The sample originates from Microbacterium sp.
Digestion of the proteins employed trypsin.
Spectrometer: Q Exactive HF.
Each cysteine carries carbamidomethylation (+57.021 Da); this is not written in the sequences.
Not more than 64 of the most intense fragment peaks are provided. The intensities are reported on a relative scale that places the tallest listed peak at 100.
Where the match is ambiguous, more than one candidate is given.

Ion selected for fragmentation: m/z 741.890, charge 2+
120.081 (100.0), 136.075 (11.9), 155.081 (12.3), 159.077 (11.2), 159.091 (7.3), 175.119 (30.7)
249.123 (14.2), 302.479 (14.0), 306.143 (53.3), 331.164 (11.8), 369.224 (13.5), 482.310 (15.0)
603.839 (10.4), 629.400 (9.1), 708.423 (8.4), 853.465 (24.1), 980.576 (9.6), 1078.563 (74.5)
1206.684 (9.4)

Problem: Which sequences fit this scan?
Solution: {"TGFVPQGAGADLPPR": "almost certain, 99%"}

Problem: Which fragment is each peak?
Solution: 120.081 = immonium F; 159.077 = b2; 175.119 = y1; 306.143 = b3; 369.224 = y3; 482.310 = y4; 853.465 = y9; 1078.563 = y11

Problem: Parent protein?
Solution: ATP-binding cassette domain-containing protein (NMQ05_07975, A0ACD4BA43, Microbacterium maritypicum), residues 96 to 110; it is shared, with other genes numbering 1.

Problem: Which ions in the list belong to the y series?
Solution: y1, y3, y4, y9 and y11.